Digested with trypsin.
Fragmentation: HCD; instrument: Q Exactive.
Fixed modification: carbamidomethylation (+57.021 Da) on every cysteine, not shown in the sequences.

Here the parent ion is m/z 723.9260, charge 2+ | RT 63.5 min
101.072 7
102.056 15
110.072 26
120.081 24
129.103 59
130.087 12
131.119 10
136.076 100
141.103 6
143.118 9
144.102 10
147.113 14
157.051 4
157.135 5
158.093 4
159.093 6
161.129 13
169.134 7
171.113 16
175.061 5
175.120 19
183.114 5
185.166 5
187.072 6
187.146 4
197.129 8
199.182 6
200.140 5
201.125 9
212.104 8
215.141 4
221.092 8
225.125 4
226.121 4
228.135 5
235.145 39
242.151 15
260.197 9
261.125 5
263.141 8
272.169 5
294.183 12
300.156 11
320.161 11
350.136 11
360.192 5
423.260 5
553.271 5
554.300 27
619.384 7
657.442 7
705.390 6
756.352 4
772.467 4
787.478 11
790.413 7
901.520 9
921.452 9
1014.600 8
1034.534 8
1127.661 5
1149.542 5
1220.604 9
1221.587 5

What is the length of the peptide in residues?
It has 13 residues.

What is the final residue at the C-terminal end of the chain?
The residue is arginine (R).

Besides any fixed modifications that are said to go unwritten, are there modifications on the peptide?
None.

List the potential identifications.
YGVLIEDKGIALR, probability 99%

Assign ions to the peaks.
102.06: imm. E, 136.08: imm. Y, 158.09: y1-NH3, 175.12: y1, 221.09: b2, 242.15: internal GIA, 320.16: b3, 657.44: y6, 772.47: y7, 790.41: b7, 901.52: y8, 1014.60: y9, 1127.66: y10